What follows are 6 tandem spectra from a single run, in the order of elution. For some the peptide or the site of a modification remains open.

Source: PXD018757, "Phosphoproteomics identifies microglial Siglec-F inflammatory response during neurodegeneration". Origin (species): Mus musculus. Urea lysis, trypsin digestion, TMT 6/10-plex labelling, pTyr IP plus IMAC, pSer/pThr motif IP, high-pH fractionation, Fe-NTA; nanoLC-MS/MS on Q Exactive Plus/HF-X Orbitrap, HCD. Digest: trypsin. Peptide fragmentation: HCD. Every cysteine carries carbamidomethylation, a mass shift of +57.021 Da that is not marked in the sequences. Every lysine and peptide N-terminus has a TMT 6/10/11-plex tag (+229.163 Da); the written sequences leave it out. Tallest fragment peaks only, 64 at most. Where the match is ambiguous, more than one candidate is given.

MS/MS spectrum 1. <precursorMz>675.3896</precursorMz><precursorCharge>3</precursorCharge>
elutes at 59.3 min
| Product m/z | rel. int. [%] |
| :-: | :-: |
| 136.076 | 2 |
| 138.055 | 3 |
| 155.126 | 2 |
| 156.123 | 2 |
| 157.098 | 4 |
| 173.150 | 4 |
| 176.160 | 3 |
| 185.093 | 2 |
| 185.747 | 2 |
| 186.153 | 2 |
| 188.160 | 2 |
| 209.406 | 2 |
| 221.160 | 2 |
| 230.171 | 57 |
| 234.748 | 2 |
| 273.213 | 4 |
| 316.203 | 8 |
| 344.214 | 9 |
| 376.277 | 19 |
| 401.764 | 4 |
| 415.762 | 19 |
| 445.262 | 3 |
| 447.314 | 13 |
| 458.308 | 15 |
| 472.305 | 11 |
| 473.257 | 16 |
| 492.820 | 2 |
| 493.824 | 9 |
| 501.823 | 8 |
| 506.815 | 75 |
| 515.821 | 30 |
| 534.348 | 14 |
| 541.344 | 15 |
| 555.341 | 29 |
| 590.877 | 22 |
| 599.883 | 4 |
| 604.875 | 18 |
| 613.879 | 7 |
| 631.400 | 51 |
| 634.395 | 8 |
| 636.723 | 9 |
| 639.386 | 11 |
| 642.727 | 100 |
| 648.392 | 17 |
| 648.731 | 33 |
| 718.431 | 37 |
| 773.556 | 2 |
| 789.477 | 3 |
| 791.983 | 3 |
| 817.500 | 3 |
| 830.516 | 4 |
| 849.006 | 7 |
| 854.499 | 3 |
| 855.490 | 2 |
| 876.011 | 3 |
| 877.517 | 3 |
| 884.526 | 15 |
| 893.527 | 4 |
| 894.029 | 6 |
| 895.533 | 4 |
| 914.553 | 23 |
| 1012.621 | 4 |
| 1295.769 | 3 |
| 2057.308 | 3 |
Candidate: NEKLS(ph)PVSPSAK (firm)
Calculated monoisotopic mass: 2023.1323 Da
Mass error: +7.2 ppm
From protein: Ankyrin-2 (Ank2, Q8C8R3)
Assigned peaks: 642.727 (precursor-H3PO4(3+)), 506.815 (b5-H3PO4(2+)), 230.171 (intact tag), 631.400 (y4), 718.431 (y5), 555.341 (b6-H3PO4(2+)), 914.553 (y7), 376.277 (y1), 415.762 (b3(2+)), 604.875 (b7-H3PO4(2+)), 648.392 (b8-H3PO4(2+)), 473.257 (b2), 534.348 (y3), 447.314 (y2), 472.305 (b4(2+)), 344.214 (b1), 316.203 (y4(2+)), 830.516 (b3), 157.098 (SP-CO internal), 1012.621 (b5-H3PO4), 1295.769 (b8-H3PO4), 791.983 (y11-H3PO4(2+)), 445.262 (a2), 817.500 (y6), 185.093 (SP internal)

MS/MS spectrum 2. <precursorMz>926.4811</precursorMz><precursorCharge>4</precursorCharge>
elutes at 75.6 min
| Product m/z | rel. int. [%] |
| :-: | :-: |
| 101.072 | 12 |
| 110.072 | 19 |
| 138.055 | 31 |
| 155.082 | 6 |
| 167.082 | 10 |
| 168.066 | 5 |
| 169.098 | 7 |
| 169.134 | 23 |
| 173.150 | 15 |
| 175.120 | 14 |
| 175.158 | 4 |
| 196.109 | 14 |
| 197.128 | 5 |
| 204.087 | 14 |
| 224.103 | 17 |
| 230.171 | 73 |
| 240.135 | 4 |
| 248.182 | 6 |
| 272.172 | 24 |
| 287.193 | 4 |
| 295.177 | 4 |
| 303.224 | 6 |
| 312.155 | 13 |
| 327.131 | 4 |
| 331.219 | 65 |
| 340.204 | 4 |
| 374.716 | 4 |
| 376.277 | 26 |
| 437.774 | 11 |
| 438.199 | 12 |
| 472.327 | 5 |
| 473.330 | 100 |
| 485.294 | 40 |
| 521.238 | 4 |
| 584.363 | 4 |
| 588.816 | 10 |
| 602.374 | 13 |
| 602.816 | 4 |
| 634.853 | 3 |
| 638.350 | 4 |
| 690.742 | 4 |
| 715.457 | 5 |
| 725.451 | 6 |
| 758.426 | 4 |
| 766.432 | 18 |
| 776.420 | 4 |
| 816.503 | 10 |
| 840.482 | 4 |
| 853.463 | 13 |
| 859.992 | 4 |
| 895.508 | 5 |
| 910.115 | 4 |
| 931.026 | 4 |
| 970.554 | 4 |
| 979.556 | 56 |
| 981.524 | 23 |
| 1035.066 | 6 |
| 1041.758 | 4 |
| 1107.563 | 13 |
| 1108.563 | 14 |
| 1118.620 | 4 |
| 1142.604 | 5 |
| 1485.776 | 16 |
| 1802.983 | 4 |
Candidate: TPGPPSSQGS(ph)PVDTQPAAQKDSSQTLEPK (good)
Calculated monoisotopic mass: 3701.8758 Da
Mass error: +5.3 ppm
From protein: Synaptojanin-1 (Synj1, Q8CHC4)
Assigned peaks: 473.330 (y2), 230.171 (intact tag), 331.219 (b1), 979.556 (y14(2+)), 485.294 (b3), 376.277 (y1), 981.524 (b8), 169.134 (PV-CO internal), 766.432 (b6), 1108.563 (b10-H3PO4+i), 602.374 (y3), 1107.563 (b10-H3PO4), 312.155 (PVD internal), 853.463 (b7), 101.072 (immonium Q), 816.503 (y5), 169.098 (PA internal), 303.224 (a1), 725.451 (PAAQK internal), 1035.066 (y15-NH3(2+)), 155.082 (PG internal), 715.457 (y4), 895.508 (y12(2+)), 197.128 (PV internal), 1142.604 (y17-H2O(2+)), 584.363 (y3-H2O), 240.135 (PAA internal), 840.482 (PAAQKD internal), 1118.620 (y8), 859.992 (y11(2+)), 931.026 (y13(2+)), 970.554 (y14-H2O(2+))

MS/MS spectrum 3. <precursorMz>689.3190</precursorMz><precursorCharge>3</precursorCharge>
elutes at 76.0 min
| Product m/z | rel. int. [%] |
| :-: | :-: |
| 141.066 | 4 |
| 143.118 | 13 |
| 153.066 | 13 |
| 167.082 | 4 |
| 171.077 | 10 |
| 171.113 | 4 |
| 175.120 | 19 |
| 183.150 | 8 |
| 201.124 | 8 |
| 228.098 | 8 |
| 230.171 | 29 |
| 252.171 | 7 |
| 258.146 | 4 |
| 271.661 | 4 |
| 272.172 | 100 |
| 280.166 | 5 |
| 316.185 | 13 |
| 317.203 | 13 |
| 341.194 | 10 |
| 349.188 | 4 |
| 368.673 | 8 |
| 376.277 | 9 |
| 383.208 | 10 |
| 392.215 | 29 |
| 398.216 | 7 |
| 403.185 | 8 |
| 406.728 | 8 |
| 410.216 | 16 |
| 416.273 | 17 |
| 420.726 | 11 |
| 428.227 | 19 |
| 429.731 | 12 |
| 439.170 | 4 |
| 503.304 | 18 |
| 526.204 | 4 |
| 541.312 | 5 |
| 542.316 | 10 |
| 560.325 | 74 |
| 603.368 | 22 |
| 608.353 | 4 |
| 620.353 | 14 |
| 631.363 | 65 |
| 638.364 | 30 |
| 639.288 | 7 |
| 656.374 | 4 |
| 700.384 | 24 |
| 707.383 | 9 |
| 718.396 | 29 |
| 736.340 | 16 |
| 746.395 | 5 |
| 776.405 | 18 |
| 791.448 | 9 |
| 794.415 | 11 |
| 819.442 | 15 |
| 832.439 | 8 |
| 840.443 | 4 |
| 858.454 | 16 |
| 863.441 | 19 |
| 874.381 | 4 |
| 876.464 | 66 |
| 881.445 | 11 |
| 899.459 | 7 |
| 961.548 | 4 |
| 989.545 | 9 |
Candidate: SVSGASTGLSSS(ph)PLSS(ph)PR (good)
Calculated monoisotopic mass: 2064.9333 Da
Mass error: +0.9 ppm
From protein: Serine/threonine-protein kinase BRSK1 (Brsk1, Q5RJI5)
Assigned peaks: 272.172 (y2), 560.325 (b4), 876.464 (b8), 631.363 (b5), 638.364 (y6-H3PO4), 718.396 (b6), 230.171 (intact tag), 700.384 (b6-H2O), 603.368 (a5), 175.120 (y1), 428.227 (y4-H3PO4), 503.304 (b3), 416.273 (b2), 858.454 (b8-H2O), 736.340 (y6), 819.442 (b7), 317.203 (b1), 143.118 (GL-CO internal), 341.194 (y3-H3PO4), 542.316 (b4-H2O), 791.448 (a7), 989.545 (b9), 368.673 (y6(2+)), 403.185 (y7-H3PO4(2+)), 201.124 (LS internal), 639.288 (y5), 541.312 (y5-H3PO4), 258.146 (GLS internal), 526.204 (y4), 961.548 (a9), 439.170 (y3), 171.113 (GL internal)

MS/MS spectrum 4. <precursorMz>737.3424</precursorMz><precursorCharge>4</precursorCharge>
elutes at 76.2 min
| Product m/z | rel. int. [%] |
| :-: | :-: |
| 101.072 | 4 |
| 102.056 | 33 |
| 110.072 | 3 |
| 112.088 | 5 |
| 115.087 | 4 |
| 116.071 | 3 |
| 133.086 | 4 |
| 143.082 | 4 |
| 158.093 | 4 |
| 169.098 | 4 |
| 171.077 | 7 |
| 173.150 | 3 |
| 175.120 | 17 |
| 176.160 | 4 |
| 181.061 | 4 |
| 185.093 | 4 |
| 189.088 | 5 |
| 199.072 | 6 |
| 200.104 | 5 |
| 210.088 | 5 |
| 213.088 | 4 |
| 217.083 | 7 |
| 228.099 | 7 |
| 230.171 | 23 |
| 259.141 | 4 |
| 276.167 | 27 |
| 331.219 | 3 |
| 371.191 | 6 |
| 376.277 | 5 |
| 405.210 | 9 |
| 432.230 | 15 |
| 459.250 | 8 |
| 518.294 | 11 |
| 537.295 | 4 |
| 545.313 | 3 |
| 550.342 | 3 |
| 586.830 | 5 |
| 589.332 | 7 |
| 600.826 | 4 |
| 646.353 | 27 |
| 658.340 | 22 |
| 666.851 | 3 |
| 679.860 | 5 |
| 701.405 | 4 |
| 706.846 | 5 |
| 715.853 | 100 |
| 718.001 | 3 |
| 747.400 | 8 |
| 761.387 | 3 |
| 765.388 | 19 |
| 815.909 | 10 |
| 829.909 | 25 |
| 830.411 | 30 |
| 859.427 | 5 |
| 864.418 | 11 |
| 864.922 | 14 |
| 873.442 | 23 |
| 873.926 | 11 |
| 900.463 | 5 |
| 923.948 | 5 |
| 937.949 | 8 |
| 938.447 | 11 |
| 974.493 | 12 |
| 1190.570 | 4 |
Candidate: SDISERPSVDDVESETGS(ph)TGALETR (good)
Calculated monoisotopic mass: 2945.3342 Da
Mass error: +2.1 ppm
Assigned peaks: 715.853 (b11(2+)), 102.056 (immonium E), 830.411 (b13(2+)+i), 276.167 (y2), 646.353 (y6), 829.909 (b13(2+)), 873.442 (y9-H3PO4), 230.171 (intact tag), 658.340 (b10(2+)), 765.388 (b12(2+)), 175.120 (y1), 432.230 (b2), 864.922 (b14-H2O(2+)+i), 974.493 (y10-H3PO4), 938.447 (b15(2+)+i), 864.418 (b14-H2O(2+)), 518.294 (y4), 405.210 (y3), 459.250 (b6(2+)), 747.400 (y7), 937.949 (b15(2+)), 589.332 (y5), 217.083 (SE internal), 371.191 (GALE internal), 199.072 (SE-H2O internal), 112.088 (immonium R-NH3), 900.463 (b6-NH3), 189.088 (SE-CO internal), 706.846 (b11-H2O(2+)), 600.826 (b9(2+)), 158.093 (y1-NH3), 259.141 (y2-NH3), 185.093 (PS internal), 1190.570 (y12-H3PO4), 545.313 (b3), 761.387 (b5)

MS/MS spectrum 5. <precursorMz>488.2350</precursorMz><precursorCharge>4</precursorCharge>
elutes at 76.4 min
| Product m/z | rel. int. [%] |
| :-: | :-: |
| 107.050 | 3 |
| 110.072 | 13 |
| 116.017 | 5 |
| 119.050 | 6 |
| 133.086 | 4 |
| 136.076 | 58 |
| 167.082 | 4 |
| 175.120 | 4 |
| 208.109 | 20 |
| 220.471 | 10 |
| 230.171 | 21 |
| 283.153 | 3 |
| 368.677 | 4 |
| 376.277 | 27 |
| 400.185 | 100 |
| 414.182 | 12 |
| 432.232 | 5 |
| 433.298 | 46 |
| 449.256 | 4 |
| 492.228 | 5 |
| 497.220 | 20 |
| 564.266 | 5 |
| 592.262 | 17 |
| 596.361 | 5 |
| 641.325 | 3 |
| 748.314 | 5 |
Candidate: DSCSS(ph)PPSLNYGK (fair); alternatively DSCS(ph)SPPSLNYGK (speculative); alternatively DSCSSPPS(ph)LNYGK (speculative)
From protein: Protein Shroom2 (Shroom2, A2ALU4)
Assigned peaks for the leading candidate: 136.076 (immonium Y), 433.298 (y2), 376.277 (y1), 230.171 (intact tag), 592.262 (b3), 748.314 (b5-H3PO4), 564.266 (a3), 596.361 (y3), 432.232 (b2)

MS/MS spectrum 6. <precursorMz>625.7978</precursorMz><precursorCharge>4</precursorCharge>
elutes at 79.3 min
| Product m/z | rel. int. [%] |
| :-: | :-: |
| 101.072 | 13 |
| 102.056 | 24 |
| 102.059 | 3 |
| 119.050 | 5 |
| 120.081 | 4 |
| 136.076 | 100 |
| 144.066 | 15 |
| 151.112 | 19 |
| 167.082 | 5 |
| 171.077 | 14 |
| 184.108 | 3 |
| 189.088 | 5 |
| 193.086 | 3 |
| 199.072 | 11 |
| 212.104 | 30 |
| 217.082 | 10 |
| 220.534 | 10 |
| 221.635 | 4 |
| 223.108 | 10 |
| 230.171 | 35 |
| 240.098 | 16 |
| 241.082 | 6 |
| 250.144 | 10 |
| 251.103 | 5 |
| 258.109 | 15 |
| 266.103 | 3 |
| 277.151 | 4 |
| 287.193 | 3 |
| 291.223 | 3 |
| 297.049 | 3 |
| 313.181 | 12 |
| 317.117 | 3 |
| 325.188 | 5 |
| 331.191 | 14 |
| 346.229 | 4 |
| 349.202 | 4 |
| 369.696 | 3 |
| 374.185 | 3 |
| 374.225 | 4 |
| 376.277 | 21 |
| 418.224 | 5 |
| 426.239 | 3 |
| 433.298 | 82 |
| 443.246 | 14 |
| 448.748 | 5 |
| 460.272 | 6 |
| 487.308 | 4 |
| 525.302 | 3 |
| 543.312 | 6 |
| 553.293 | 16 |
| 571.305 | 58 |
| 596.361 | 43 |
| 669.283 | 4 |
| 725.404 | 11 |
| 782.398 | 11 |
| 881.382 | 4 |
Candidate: GSS(ph)QPNLSTSYSEQEYGK (good)
Calculated monoisotopic mass: 2499.1572 Da
Mass error: +1.9 ppm
From protein: Epsin-2 (Epn2, Q8CHU3)
Assigned peaks: 136.076 (immonium Y), 433.298 (y2), 571.305 (b4-H3PO4), 596.361 (y3), 230.171 (intact tag), 212.104 (PN internal), 102.056 (immonium E), 376.277 (y1), 240.098 (EQ-H2O internal), 258.109 (EQ internal), 443.246 (b3-H3PO4), 171.077 (ST-H2O internal), 101.072 (immonium Q), 782.398 (b6-H3PO4), 725.404 (y4), 199.072 (SE-H2O internal), 223.108 (SY-CO internal), 217.082 (SE internal), 189.088 (ST internal), 325.188 (PNL internal), 251.103 (SY internal), 374.225 (b2), 669.283 (b4), 346.229 (a2), 287.193 (b1), 184.108 (PN-CO internal)